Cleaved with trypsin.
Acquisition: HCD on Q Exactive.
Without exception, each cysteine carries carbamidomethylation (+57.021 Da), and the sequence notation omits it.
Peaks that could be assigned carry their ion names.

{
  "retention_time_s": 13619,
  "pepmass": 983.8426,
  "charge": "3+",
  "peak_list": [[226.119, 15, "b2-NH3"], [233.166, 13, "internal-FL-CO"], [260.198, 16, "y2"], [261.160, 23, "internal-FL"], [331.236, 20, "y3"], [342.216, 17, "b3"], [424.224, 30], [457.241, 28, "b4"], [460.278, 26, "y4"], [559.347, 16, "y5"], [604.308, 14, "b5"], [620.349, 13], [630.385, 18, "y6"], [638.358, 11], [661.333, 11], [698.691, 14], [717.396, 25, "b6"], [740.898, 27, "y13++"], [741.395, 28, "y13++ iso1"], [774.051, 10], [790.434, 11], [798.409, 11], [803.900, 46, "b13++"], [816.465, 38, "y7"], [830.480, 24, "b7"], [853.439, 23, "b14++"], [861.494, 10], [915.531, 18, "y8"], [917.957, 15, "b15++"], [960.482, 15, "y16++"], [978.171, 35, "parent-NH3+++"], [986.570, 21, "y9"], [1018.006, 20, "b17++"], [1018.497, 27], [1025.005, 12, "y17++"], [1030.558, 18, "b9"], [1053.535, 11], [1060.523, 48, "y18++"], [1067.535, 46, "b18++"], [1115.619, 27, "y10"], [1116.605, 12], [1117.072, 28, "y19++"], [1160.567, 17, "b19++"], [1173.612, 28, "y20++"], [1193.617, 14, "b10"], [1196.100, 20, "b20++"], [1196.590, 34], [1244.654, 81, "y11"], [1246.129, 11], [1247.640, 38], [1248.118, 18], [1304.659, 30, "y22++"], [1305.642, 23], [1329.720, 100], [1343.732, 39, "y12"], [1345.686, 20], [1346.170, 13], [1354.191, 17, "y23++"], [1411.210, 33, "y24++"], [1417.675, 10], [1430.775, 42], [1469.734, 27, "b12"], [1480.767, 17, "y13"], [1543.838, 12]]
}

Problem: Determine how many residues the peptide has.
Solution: Length: 25 residues.

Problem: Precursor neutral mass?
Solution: M = (m/z − 1.00728) × 3 = 2948.506 Da.

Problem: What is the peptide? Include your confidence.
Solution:
- KNVDFLIAEYFEHVEEAVWAVEALK, near certain, 99%